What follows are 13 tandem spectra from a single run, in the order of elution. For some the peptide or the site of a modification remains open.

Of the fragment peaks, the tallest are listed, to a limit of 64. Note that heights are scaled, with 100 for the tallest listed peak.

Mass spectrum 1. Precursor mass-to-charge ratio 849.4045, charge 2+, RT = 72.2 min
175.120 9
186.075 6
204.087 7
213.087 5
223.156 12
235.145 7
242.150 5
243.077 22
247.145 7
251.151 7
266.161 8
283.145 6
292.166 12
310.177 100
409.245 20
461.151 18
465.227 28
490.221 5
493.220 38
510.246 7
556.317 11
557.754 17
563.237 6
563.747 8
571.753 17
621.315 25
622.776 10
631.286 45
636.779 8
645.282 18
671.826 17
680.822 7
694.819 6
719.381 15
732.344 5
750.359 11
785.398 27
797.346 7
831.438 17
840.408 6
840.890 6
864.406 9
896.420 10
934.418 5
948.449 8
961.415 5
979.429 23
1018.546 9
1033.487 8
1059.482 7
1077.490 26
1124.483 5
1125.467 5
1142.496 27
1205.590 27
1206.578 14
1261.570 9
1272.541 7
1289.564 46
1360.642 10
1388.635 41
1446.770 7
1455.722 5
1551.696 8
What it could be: no confident match
Neutral mass: 1696.794 Da

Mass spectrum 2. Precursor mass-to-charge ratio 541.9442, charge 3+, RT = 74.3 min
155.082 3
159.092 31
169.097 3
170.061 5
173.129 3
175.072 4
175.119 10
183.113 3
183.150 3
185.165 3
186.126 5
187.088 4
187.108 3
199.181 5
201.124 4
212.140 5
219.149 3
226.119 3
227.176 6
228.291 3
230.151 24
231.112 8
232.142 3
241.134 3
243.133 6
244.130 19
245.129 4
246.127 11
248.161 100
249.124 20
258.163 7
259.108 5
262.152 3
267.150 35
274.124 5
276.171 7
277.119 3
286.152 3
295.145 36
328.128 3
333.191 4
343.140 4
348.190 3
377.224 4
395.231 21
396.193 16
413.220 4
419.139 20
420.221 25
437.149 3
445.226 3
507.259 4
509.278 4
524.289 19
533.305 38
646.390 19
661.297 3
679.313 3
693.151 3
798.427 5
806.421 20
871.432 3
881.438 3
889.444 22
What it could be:
- SSWVFKPLW(ox)ESNK | 0.40
- none of these | 0.60
Neutral mass: 1622.811 Da
Identified fragments: 348.190 -> y3; 679.313 -> y5; 889.444 -> y7; 445.226 -> y7(2+); 509.278 -> y8(2+); 175.072 -> b2; 244.130 -> y2-17; 661.297 -> y5-18; 871.432 -> y7-18; 343.140 -> b3-18; 159.092 -> Imm-W

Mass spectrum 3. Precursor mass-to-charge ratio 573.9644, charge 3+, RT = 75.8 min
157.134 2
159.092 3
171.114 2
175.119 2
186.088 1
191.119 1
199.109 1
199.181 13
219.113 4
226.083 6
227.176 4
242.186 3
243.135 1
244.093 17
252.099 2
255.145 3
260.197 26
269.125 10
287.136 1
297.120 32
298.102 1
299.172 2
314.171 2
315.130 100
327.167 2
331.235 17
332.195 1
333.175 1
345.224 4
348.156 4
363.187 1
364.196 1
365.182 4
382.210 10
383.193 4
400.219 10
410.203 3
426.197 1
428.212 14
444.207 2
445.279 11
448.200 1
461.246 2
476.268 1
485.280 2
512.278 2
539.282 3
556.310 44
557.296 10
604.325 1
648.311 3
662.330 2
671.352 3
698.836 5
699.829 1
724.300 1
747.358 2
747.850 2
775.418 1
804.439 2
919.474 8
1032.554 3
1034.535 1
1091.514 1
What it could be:
- ILPTGFSD(-h2o)HVNPDGIR | 0.25
- ILPTGFS(-h2o)DHVNPDGIR | 0.10
- none of these | 0.65
The doubt is over which residue is modified.
Neutral mass: 1718.871 Da
Identified fragments under the best match: 175.119 -> y1; 345.224 -> y3; 557.296 -> y5; 671.352 -> y6; 1091.514 -> y10; 648.311 -> y12(2+); 698.836 -> y13(2+); 747.358 -> y14(2+); 227.176 -> b2; 327.167 -> y6-18(2+); 199.181 -> a2

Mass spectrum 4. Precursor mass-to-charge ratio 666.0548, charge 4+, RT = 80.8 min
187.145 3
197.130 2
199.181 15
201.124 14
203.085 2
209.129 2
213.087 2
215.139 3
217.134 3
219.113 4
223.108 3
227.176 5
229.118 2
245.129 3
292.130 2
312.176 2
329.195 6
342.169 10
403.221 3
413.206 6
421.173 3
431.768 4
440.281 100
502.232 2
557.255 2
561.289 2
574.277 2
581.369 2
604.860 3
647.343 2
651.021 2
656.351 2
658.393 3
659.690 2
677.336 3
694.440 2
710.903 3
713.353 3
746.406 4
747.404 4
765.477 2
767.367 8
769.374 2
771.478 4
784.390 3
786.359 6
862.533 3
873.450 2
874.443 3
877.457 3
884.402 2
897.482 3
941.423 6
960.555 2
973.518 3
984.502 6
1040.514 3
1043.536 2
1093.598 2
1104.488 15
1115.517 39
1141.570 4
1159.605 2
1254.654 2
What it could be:
- DIPFEQM(ox)SYPDEAHSLAGVNMHR as its M+1 isotope | 0.75
- DIP(ox)FEQMSYPDEAHSLAGVNMHR as its M+1 isotope | 0.15
The doubt is over which residue is modified.
Neutral mass: 2660.190 Da (M+1 peak)
Identified fragments under the best match: 312.176 -> y2; 557.255 -> y4; 713.353 -> y6; 784.390 -> y7; 897.482 -> y8; 984.502 -> y9; 561.289 -> y10(2+); 767.367 -> y14(2+); 229.118 -> b2; 201.124 -> a2

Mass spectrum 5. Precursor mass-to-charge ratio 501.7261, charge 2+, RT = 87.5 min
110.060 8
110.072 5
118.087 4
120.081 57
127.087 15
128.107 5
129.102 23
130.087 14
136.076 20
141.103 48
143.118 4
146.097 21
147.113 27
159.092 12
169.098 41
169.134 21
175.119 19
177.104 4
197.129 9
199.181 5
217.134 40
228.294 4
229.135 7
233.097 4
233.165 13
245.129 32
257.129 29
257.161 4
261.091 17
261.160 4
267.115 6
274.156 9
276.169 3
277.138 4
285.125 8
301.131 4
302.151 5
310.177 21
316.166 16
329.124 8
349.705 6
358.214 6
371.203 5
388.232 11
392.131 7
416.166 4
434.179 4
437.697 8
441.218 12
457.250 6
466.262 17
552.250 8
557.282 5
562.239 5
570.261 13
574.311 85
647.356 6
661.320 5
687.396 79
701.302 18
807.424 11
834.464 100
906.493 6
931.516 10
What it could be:
- (+26)-QFMEMYK | 0.70
- none of these | 0.30
Neutral mass: 1001.438 Da
Identified fragments: 147.113 -> y1; 310.177 -> y2; 441.218 -> y3; 570.261 -> y4; 701.302 -> y5; 302.151 -> b2; 562.239 -> b4; 129.102 -> y1-18; 130.087 -> y1-17; 552.250 -> y4-18; 285.125 -> b2-17; 416.166 -> b3-17; 127.087 -> a1; 274.156 -> a2; 392.131 -> MEM internal; 120.081 -> Imm-F; 136.076 -> Imm-Y

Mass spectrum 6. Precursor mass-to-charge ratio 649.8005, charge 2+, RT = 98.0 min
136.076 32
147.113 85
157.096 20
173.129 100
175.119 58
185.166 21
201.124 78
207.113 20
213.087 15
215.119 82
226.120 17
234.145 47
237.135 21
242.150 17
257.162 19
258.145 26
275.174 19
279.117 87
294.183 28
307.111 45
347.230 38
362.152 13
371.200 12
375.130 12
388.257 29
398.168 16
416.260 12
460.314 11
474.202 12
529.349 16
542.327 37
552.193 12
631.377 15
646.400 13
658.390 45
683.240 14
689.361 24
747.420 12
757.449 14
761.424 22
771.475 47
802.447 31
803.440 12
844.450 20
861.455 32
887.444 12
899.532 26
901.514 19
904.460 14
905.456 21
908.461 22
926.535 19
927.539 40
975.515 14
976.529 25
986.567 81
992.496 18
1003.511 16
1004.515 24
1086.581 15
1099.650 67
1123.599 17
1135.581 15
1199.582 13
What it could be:
- (fo)-MFMNMEVLQK | 0.85
- none of these | 0.15
Neutral mass: 1297.586 Da
Identified fragments: 147.113 -> y1; 275.174 -> y2; 388.257 -> y3; 747.420 -> y6; 861.455 -> y7; 992.496 -> y8; 307.111 -> b2; 552.193 -> b4; 683.240 -> b5; 257.162 -> y2-18; 258.145 -> y2-17; 279.117 -> a2; 474.202 -> NMEV internal

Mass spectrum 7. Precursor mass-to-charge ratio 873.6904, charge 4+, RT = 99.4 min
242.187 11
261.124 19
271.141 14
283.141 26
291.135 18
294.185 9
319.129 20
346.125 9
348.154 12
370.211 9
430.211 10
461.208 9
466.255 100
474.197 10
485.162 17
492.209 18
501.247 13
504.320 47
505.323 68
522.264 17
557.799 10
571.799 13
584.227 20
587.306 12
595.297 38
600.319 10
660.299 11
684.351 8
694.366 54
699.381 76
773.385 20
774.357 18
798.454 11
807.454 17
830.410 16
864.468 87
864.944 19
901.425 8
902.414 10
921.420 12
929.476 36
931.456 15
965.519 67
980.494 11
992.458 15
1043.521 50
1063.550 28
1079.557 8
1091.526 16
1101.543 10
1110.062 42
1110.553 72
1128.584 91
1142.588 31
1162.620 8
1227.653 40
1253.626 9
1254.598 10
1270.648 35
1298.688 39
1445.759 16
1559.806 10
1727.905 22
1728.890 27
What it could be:
- LKSEEWGVNVQPYSGSPANFAVYTGIVEPHGR as its M+3 isotope | 0.80
- LKSEEWGVNVQPYSGSPAN(deam)FAVYTGIVEPHGR as its M+2 isotope | 0.20
The extra dalton could be deamidation or an isotope peak.
Neutral mass: 3490.732 Da (M+3 peak)
Identified fragments under the best match: 466.255 -> y4; 595.297 -> y5; 694.366 -> y6; 807.454 -> y7; 864.468 -> y8; 965.519 -> y9; 1128.584 -> y10; 1227.653 -> y11; 1298.688 -> y12; 1445.759 -> y13; 1559.806 -> y14; 1727.905 -> y16; 242.187 -> b2; 587.306 -> b5; 773.385 -> b6; 830.410 -> b7; 929.476 -> b8; 1043.521 -> b9; 522.264 -> b9(2+); 1142.588 -> b10; 571.799 -> b10(2+); 1270.648 -> b11; 684.351 -> b12(2+); 1101.543 -> y21-17(2+); 1253.626 -> b11-17; 261.124 -> PY internal; 271.141 -> GVN internal; 283.141 -> PAN internal; 346.125 -> SEE internal; 348.154 -> PYS internal; 370.211 -> GVNV internal; 430.211 -> PANF internal; 492.209 -> PYSGS internal; 501.247 -> PANFA internal; 600.319 -> PANFAV internal

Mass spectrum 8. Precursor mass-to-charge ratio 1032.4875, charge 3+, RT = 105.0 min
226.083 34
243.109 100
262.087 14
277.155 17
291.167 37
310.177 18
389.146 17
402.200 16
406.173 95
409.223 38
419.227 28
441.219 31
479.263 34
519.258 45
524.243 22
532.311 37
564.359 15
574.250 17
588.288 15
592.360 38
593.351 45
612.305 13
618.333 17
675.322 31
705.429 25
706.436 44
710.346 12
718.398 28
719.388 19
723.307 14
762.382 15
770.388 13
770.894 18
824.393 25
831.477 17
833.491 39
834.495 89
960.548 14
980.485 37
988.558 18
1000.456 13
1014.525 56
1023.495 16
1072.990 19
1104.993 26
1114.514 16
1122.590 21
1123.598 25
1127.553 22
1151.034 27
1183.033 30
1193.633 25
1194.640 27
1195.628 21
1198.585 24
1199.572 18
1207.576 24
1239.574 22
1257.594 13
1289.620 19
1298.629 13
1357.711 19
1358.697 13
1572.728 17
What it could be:
- NQYLVLGVGT(-h2o)NWNGDHM(ox)AFGVNSVDSFR | 0.20
- NQYLVLGVGTNWNGD(-h2o)HM(ox)AFGVNSVDSFR | 0.15
- none of these | 0.65
The doubt is over which residue is modified.
Neutral mass: 3094.441 Da
Identified fragments under the best match: 409.223 -> y3; 524.243 -> y4; 710.346 -> y6; 824.393 -> y7; 980.485 -> y9; 1127.553 -> y10; 1198.585 -> y11; 1104.993 -> y20(2+); 1183.033 -> y22(2+); 1239.574 -> y23(2+); 243.109 -> b2; 406.173 -> b3; 519.258 -> b4; 618.333 -> b5; 1072.990 -> y20-64(2+); 1151.034 -> y22-64(2+); 1207.576 -> y23-64(2+); 226.083 -> b2-17; 389.146 -> b3-17; 1123.598 -> b11-18

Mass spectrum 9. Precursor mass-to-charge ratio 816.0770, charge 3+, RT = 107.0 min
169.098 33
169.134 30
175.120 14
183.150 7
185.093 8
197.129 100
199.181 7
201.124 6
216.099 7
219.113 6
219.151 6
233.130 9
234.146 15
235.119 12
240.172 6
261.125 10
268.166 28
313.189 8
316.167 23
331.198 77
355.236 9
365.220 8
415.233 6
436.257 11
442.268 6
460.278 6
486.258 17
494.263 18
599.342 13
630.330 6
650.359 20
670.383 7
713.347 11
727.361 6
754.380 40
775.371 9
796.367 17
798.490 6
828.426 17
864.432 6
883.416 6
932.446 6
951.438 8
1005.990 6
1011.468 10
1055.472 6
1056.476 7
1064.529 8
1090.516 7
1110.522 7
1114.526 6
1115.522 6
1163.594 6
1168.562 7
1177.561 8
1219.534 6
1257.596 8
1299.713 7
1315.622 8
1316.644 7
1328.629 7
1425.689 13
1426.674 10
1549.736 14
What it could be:
- (+26)-LGAPAFVSQPHFLDADPYYPSK | 0.85
- none of these | 0.15
Neutral mass: 2445.209 Da
Identified fragments: 234.146 -> y2; 331.198 -> y3; 494.263 -> y4; 754.380 -> y6; 1055.472 -> y9; 1168.562 -> y10; 1315.622 -> y11; 1549.736 -> y13; 775.371 -> y13(2+); 932.446 -> y16(2+); 1005.990 -> y17(2+); 197.129 -> b2; 268.166 -> b3; 365.220 -> b4; 436.257 -> b5; 313.189 -> y3-18; 169.134 -> a2; 240.172 -> a3; 169.098 -> AP internal; 185.093 -> PS internal; 216.099 -> SQ internal; 219.113 -> AF internal; 233.130 -> PY-28 internal; 235.119 -> PH internal; 261.125 -> PY internal; 316.167 -> PAF internal; 415.233 -> PAFV internal; 630.330 -> PAFVSQ internal; 1056.476 -> y9 iso1

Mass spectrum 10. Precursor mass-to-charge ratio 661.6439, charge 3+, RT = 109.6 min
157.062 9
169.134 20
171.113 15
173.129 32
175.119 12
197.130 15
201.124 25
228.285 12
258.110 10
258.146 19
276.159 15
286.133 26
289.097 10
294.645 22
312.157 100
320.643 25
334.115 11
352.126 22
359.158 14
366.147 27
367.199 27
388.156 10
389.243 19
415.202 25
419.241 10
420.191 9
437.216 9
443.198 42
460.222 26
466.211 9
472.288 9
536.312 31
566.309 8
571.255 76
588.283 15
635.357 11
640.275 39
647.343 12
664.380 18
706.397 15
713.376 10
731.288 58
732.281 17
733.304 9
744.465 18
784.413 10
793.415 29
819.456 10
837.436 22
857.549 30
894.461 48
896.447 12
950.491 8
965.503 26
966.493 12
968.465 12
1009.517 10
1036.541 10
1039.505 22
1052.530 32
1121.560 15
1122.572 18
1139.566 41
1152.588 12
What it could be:
- (+26)-LGDMQC(cam)LSSATEQFLEK | 0.90
Neutral mass: 1981.910 Da
Identified fragments: 276.159 -> y2; 389.243 -> y3; 536.312 -> y4; 664.380 -> y5; 793.415 -> y6; 894.461 -> y7; 965.503 -> y8; 1052.530 -> y9; 1139.566 -> y10; 197.130 -> b2; 312.157 -> b3; 443.198 -> b4; 571.255 -> b5; 731.288 -> b6; 258.146 -> y2-18; 647.343 -> y5-17; 1121.560 -> y10-18; 169.134 -> a2; 415.202 -> a4; 173.129 -> LS-28 internal; 201.124 -> LS internal; 258.110 -> EQ internal; 289.097 -> QC(cam) internal; 359.158 -> TEQ internal; 1122.572 -> y10-18 iso1

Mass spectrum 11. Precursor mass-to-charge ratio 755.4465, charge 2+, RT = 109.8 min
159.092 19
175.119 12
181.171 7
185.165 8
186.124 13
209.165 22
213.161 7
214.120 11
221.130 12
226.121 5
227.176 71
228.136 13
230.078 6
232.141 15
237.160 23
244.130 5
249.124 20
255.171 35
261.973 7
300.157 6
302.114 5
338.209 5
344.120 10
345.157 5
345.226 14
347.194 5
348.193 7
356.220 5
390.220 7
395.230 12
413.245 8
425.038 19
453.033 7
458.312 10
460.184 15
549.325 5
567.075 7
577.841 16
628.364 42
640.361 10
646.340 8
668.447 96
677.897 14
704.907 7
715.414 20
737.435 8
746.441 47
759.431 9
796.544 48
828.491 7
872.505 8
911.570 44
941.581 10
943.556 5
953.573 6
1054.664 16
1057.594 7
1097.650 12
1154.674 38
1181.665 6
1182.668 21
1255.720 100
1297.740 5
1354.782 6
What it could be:
- (ac)-LVTGWDKPIIIGR | 0.85
- none of these | 0.15
Neutral mass: 1508.878 Da
Identified fragments: 175.119 -> y1; 232.141 -> y2; 345.226 -> y3; 458.312 -> y4; 668.447 -> y6; 796.544 -> y7; 911.570 -> y8; 1097.650 -> y9; 549.325 -> y9(2+); 1154.674 -> y10; 577.841 -> y10(2+); 1255.720 -> y11; 628.364 -> y11(2+); 1354.782 -> y12; 677.897 -> y12(2+); 255.171 -> b2; 356.220 -> b3; 413.245 -> b4; 237.160 -> b2-18; 338.209 -> b3-18; 395.230 -> b4-18; 227.176 -> a2; 746.441 -> parent-18(2+); 244.130 -> DK internal; 302.114 -> WD internal; 345.157 -> TGW internal; 460.184 -> TGWD internal; 159.092 -> Imm-W

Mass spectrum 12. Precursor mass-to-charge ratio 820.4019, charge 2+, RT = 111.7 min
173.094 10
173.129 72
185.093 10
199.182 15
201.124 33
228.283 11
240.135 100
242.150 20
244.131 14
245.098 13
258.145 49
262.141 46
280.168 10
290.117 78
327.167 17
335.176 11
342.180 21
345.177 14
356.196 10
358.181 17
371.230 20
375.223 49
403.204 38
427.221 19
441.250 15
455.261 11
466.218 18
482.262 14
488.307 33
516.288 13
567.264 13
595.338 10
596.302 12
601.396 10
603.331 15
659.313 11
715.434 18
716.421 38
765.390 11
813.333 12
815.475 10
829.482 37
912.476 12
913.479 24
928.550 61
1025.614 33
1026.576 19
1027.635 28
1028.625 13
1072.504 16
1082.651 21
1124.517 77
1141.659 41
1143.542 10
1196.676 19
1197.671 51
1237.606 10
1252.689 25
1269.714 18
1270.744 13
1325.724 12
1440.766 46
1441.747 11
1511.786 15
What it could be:
- TGMLLPTLDMTMM(cam)K | 0.55
- TGMLLPTLDMTMMK(cam) | 0.15
- none of these | 0.30
The doubt is over which residue is modified.
Neutral mass: 1638.789 Da
Identified fragments under the best match: 335.176 -> y2; 466.218 -> y3; 567.264 -> y4; 813.333 -> y6; 1124.517 -> y9; 1237.606 -> y10; 290.117 -> b3; 403.204 -> b4; 516.288 -> b5; 595.338 -> b6-18

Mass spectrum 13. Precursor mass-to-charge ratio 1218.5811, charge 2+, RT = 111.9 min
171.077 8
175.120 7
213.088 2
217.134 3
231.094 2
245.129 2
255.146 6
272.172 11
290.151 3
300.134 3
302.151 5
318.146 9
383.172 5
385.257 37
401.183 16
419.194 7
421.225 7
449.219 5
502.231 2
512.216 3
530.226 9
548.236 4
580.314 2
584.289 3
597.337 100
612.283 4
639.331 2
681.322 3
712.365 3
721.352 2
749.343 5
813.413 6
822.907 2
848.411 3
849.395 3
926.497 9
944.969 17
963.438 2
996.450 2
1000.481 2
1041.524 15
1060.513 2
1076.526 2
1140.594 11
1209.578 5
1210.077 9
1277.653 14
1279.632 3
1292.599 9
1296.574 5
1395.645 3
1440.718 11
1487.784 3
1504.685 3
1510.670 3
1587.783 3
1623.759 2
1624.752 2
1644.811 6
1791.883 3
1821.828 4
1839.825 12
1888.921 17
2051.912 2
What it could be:
- (ac)-AGFTEPFGFYHVDITDPDLPR | 0.70
- none of these | 0.30
Neutral mass: 2435.148 Da
Identified fragments: 175.120 -> y1; 272.172 -> y2; 385.257 -> y3; 597.337 -> y5; 712.365 -> y6; 813.413 -> y7; 926.497 -> y8; 1041.524 -> y9; 1140.594 -> y10; 1277.653 -> y11; 639.331 -> y11(2+); 1440.718 -> y12; 1587.783 -> y13; 1644.811 -> y14; 822.907 -> y14(2+); 1791.883 -> y15; 1888.921 -> y16; 944.969 -> y16(2+); 171.077 -> b2; 318.146 -> b3; 419.194 -> b4; 548.236 -> b5; 996.450 -> b9; 1296.574 -> b11; 1395.645 -> b12; 1510.670 -> b13; 1623.759 -> b14; 1839.825 -> b16; 2051.912 -> b18; 255.146 -> y2-17; 580.314 -> y5-17; 1000.481 -> y17-18(2+); 300.134 -> b3-18; 401.183 -> b4-18; 530.226 -> b5-18; 1821.828 -> b16-18; 290.151 -> a3; 1209.578 -> parent-18(2+); 1210.077 -> parent-17(2+); 213.088 -> DP internal; 217.134 -> PF-28 internal; 245.129 -> PF internal; 302.151 -> PFG internal; 449.219 -> PFGF internal; 612.283 -> PFGFY internal; 749.343 -> PFGFYH internal; 1624.752 -> b14 iso1

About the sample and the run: The sample under study is from Bombyx mori. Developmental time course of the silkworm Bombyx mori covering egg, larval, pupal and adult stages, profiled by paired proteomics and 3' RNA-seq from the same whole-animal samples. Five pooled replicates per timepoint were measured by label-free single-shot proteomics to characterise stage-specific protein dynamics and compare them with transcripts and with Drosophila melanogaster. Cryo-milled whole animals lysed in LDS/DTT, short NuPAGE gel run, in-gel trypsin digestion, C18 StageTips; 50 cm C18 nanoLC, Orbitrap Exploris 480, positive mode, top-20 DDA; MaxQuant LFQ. Experimental condition: material: whole animal; time: pupa, day 3 post-pupation; stage: pupa. The digesting enzyme was trypsin. Peptides were fragmented with HCD and the spectra were recorded on Orbitrap Exploris 480.